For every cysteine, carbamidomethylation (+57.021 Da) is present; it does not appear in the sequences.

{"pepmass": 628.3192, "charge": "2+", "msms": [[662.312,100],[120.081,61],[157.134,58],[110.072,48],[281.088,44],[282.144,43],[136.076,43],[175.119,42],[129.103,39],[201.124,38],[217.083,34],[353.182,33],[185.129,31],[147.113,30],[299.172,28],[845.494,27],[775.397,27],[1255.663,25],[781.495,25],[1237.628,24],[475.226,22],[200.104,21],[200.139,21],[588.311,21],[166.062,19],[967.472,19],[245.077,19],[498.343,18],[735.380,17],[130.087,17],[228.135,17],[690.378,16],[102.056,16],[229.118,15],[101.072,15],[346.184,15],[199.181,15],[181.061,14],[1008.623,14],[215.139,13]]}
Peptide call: (+27.99)-HDLEMALASIK, speculative
Measured neutral mass: 1254.624 Da
Assignments: imm(H) 110.072, b2 281.088, y1-H2O 129.103, y1 147.113, b1 166.062, y1-NH3 130.087, imm(E) 102.056

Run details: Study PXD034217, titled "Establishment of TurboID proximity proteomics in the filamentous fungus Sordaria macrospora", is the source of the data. Taxonomy: Sordaria macrospora. Conditions of this sample: material: mycelium; medium: Sordaria Westergaard's medium with 50 nM biotin and 40 mg/L arginine; time: 4 days growth; treatment: biotin boost 10 µM, 30 min; extract: biotin affinity purification (Strep-Tactin). Protease used: trypsin. The data come from Q Exactive HF. Multiply charged fragments may be listed at their singly charged m/z, since the data were charge-deconvoluted.